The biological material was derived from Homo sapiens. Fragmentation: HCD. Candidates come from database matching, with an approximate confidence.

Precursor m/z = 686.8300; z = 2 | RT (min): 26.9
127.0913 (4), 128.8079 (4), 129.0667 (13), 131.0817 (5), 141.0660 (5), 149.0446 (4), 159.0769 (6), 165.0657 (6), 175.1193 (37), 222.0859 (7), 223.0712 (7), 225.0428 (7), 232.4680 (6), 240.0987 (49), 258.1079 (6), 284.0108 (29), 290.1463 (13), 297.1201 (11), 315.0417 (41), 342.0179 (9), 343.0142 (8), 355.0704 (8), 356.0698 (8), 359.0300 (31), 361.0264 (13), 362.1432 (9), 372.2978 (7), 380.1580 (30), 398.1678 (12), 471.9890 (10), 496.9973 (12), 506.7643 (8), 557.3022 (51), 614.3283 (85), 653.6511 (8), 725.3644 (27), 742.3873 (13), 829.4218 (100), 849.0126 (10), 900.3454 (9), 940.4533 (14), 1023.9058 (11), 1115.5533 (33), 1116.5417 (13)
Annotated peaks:
| m/z | ion |
|---|---|
| 175.1193 | y1 |
| 290.1463 | y2 |
| 557.3022 | y5 |
| 614.3283 | y6 |
| 742.3873 | y7 |
| 829.4218 | y8 |
| 1115.5533 | y11 |
| 258.1079 | b2 |
| 725.3644 | y7-17 |
| 940.4533 | y9-17 |
| 240.0987 | b2-18 |
| 297.1201 | b3-18 |
| 398.1678 | b4-18 |
| 131.0817 | int. GT-28 |
| 141.0660 | int. GT-18 |
| 159.0769 | int. GT |
Candidates, best first: {"EQGTQSQGPGLDR": "secure, 99%"}
Calculated mass: 1371.6379 Da | From protein: Potassium voltage-gated channel subfamily A member 5 (KCNA5, P22460) | Residues: 538-550 | Stretches of unproven order: E1-Q2, G3-Q5, P9-L11